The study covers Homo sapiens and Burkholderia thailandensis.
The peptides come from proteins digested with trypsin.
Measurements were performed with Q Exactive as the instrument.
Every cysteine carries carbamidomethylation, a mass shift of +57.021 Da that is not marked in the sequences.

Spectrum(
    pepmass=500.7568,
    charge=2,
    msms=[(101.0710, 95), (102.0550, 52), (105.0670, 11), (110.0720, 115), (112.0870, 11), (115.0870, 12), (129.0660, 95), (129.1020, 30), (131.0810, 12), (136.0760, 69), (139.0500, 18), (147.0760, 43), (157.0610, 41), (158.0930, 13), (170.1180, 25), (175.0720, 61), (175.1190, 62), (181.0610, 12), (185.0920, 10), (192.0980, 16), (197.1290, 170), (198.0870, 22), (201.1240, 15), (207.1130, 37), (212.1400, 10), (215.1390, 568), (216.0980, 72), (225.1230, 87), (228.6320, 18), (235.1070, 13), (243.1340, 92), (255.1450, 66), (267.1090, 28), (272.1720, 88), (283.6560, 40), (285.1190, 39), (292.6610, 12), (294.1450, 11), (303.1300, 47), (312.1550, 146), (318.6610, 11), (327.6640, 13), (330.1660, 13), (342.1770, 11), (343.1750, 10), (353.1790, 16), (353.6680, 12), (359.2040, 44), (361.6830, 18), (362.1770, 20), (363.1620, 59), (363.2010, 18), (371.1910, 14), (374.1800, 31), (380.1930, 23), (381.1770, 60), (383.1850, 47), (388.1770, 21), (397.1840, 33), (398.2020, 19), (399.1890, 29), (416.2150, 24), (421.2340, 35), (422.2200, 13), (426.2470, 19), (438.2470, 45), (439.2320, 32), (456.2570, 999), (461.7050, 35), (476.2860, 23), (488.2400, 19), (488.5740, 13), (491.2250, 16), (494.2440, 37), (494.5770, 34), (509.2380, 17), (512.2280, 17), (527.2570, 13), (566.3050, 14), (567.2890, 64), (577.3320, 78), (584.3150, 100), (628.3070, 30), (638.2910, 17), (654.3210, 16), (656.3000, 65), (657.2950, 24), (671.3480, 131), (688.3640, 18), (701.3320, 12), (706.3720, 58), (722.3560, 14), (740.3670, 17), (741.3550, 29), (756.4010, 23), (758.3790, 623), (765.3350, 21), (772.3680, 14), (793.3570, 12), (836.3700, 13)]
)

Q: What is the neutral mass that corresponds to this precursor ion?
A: Subtract 1.00728 from the m/z and multiply the result by 2: 999.499 Da.

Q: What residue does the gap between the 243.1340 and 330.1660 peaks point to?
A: The gap amounts to 87.0320; the matching residue is serine (S) at residue mass 87.0320.

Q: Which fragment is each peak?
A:
| m/z | ion |
|---|---|
| 101.0710 | imm. Q |
| 102.0550 | a1 |
| 112.0870 | imm. R-NH3 |
| 147.0760 | internal-SS-CO |
| 157.0610 | internal-SS-H2O |
| 158.0930 | y1-NH3 |
| 175.0720 | internal-SS |
| 175.1190 | y1 |
| 185.0920 | internal-PS |
| 198.0870 | internal-SQ-H2O |
| 201.1240 | internal-IS |
| 215.1390 | a2 |
| 216.0980 | internal-SQ |
| 225.1230 | b2-H2O |
| 228.6320 | y4++ |
| 243.1340 | b2 |
| 255.1450 | y2-NH3 |
| 272.1720 | y2 |
| 283.6560 | y5-H2O++ |
| 285.1190 | internal-SSQ-H2O |
| 292.6610 | y5++ |
| 303.1300 | internal-SSQ |
| 312.1550 | b3-H2O |
| 327.6640 | y6-NH3++ |
| 330.1660 | b3 |
| 342.1770 | y3-NH3 |
| 359.2040 | y3 |
| 399.1890 | b4-H2O |
| 416.2150 | internal-ISSQ |
| 438.2470 | y4-H2O |
| 439.2320 | y4-NH3 |
| 456.2570 | y4 |
| 566.3050 | y5-H2O |
| 567.2890 | y5-NH3 |
| 584.3150 | y5 |
| 654.3210 | y6-NH3 |
| 671.3480 | y6 |
| 740.3670 | y7-H2O |
| 741.3550 | y7-NH3 |
| 758.3790 | y7 |

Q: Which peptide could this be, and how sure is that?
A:
#1 EISSQPSPR | near certain, 99%

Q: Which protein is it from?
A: Aspartokinase (C7S16_1268, A0AAW9D5E5, Burkholderia thailandensis), residues 56 to 64.

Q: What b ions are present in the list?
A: b2 and b3.

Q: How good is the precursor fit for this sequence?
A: A theoretical m/z of 500.7565 puts the error at +0.5 ppm.

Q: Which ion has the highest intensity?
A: The ion y4 accounts for m/z 456.2570: the last 4 residues (PSPR), charge 1+.